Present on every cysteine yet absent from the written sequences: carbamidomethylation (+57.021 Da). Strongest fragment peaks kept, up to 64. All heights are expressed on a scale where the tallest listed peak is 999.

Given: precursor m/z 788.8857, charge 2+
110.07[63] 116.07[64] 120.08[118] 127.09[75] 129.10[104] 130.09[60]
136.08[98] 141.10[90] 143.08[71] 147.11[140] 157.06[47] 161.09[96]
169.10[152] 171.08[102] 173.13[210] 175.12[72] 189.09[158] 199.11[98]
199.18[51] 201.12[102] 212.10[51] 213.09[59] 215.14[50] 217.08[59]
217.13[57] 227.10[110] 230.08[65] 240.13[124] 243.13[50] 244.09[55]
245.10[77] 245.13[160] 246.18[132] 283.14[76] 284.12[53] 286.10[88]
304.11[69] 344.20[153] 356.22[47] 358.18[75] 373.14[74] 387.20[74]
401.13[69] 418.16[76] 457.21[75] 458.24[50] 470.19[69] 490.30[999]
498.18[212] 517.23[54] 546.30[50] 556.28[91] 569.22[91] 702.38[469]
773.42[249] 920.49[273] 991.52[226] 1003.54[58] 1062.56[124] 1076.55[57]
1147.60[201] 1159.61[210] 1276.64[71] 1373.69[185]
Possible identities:
  STDNPAAFAPDPFVK: high
Mods: none | Chemical formula: C72H105N17O23 | Intensity explained: 71% | Bond coverage: 11 of 14 | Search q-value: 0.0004 | Order not fixed by the main ion series: S1-T2, P10-D11, P12-F13
Assigned peaks: 120.08 = immonium F | 129.10 = y1-H2O | 130.09 = y1-NH3 | 141.10 = internal-PA-CO | 143.08 = internal-AA | 147.11 = y1 | 161.09 = a2 | 169.10 = internal-PA | 171.08 = b2-H2O | 189.09 = b2 | 212.10 = internal-NP | 213.09 = internal-PD | 217.08 = internal-TD | 217.13 = internal-PF-CO | 230.08 = internal-DN | 240.13 = internal-PAA | 245.13 = internal-PF | 246.18 = y2 | 283.14 = internal-NPA | 286.10 = b3-H2O | 304.11 = b3 | 344.20 = internal-PFV | 387.20 = internal-PAAF | 401.13 = b4-NH3 | 418.16 = b4 | 457.21 = internal-PDPF | 490.30 = y4 | 498.18 = b5-NH3 | 556.28 = internal-PDPFV | 569.22 = b6-NH3 | 702.38 = y6 | 773.42 = y7 | 920.49 = y8 | 991.52 = y9 | 1062.56 = y10 | 1159.61 = y11

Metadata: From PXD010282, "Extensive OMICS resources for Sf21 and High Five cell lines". The study's record names Spodoptera frugiperda and Trichoplusia ni. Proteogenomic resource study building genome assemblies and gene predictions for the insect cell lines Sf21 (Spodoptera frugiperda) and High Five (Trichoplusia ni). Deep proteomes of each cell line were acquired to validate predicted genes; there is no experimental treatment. Conditions of this sample: strain: Sf21; material: cells; extract: tryptic peptides, high pH reversed-phase prefractionated; method: MaxQuant Andromeda peak list, HCD FTMS. Proteins were subjected to digestion with trypsin. Charge deconvolution was applied to those fragments whose charge was readable.